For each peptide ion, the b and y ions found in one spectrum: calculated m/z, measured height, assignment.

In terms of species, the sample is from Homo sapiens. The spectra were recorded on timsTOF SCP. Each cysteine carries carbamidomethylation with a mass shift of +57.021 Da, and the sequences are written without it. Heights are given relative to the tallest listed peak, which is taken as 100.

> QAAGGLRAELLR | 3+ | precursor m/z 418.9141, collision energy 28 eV
288.203	64	y2
379.238	61	y6^2
464.290	76	y8^2
492.801	100	y9^2
528.320	61	y10^2
530.330	29	y4
540.812	51	b11^2
563.838	72	y11^2
601.367	50	y5
757.468	25	y6

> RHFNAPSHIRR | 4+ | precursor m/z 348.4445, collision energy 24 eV
291.185	37	y4^2
294.167	51	b2
313.662	45	b5^2
331.220	40	y2
334.701	40	y5^2
383.228	100	y6^2
418.746	75	y7^2
441.236	23	b3
444.304	44	y3
475.768	39	y8^2
530.775	38	b9^2
549.302	32	y9^2
555.279	42	b4
581.363	40	y4
626.316	21	b5
668.395	20	y5
765.448	33	y6

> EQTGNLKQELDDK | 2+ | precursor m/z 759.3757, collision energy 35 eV
258.108	44	b2
262.140	100	y2
359.156	60	b3
377.167	49	y3
416.178	59	b4
490.251	7	y4
530.221	69	b5
619.293	15	y5
643.305	49	b6
747.352	35	y6
875.447	49	y7
988.531	33	y8
1102.574	13	y9
1260.643	13	y11

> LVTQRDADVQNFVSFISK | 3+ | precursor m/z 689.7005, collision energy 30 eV
213.160	100	b2
347.229	65	y3
450.233	57	b8^2
471.258	76	y8^2
494.297	90	y4
563.796	83	b10^2
581.329	38	y5
584.822	73	y10^2
598.367	35	b5
680.398	38	y6
694.352	96	b12^2
813.418	56	y14^2
827.466	39	y7
899.458	81	b8
927.971	46	y16^2
941.509	48	y8
998.527	39	b9
1240.628	48	b11

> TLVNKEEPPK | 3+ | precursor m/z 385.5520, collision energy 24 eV
215.139	42	b2
244.166	82	y2
341.218	54	y3
364.203	46	y6^2
421.224	100	y7^2
470.261	18	y4
470.759	58	y8^2
527.301	48	y9^2
556.345	29	b5
599.304	36	y5
727.398	38	y6
841.441	36	y7

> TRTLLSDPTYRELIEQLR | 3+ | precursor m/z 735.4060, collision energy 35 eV
585.372	27	b5
610.343	28	y9^2
652.852	29	b11^2
658.388	24	y5
672.404	34	b6
709.394	100	y11^2
787.431	54	b7
810.423	28	y13^2
900.515	8	y7
923.507	43	y15^2
974.031	57	y16^2

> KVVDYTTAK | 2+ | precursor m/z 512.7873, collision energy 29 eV
218.150	17	y2
228.171	19	b2
319.198	34	y3
327.239	17	b3
420.245	13	y4
442.266	22	b4
583.309	43	y5
605.329	18	b5
698.336	23	y6
706.377	18	b6
797.404	100	y7
807.425	10	b7
878.462	17	b8
896.472	28	y8

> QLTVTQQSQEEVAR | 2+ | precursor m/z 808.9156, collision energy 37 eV
242.150	68	b2
246.156	43	y2
343.198	67	b3
345.224	55	y3
442.266	61	b4
474.267	32	y4
543.314	43	b5
603.310	49	y5
671.372	41	b6
731.368	42	y6
799.431	42	b7
818.400	42	y7
886.463	24	b8
946.459	100	y8
1014.521	58	b9
1074.517	33	y9
1175.565	15	y10
1375.681	38	y12

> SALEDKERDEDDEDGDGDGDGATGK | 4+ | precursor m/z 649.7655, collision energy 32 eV
305.182	37	y3
360.662	4	y8^2
401.203	36	b4
433.241	37	y5
446.686	62	y10^2
548.267	45	y6
605.289	39	y7
644.325	33	b6
644.786	56	b11^2
702.300	42	b12^2
720.316	31	y8
766.821	100	b13^2
773.368	22	b7
777.337	41	y9
824.334	50	b14^2
852.845	31	b15^2
892.364	38	y10
910.359	46	b16^2
949.386	19	y11

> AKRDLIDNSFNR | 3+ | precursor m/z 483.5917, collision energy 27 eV
289.162	71	y2
349.221	71	b6^2
406.735	70	b7^2
436.230	76	y3
463.756	32	b8^2
471.267	100	b4
523.262	69	y4
580.807	57	b10^2
584.352	89	b5
625.318	66	y10^2
637.305	57	y5
697.436	39	b6
752.332	42	y6
812.462	61	b7

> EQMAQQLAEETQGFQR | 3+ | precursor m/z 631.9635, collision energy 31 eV
258.108	51	b2
303.178	42	y2
368.690	54	y6^2
389.149	5	b3
450.246	50	y3
460.186	30	b4
507.267	100	y4
533.252	21	y9^2
588.245	46	b5
635.326	71	y5
716.303	73	b6
736.374	59	y6
753.371	44	y13^2
829.387	34	b7
865.416	65	y7
900.424	29	b8
994.459	42	y8
1065.496	37	y9
1158.510	18	b10
1178.580	30	y10

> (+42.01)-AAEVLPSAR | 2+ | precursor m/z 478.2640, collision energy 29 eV
314.135	18	b3
413.203	8	b4
430.241	100	y4
526.287	12	b5
543.325	52	y5
642.393	34	y6
771.436	18	y7
842.473	12	y8

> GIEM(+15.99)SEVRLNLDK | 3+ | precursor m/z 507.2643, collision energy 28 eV
262.140	34	y2
375.224	52	y3
429.264	97	y7^2
493.785	89	y8^2
537.301	76	y9^2
602.351	45	y5
610.819	100	y10^2
675.340	78	y11^2
687.340	74	b12^2
758.452	35	y6
762.334	64	b7
857.520	33	y7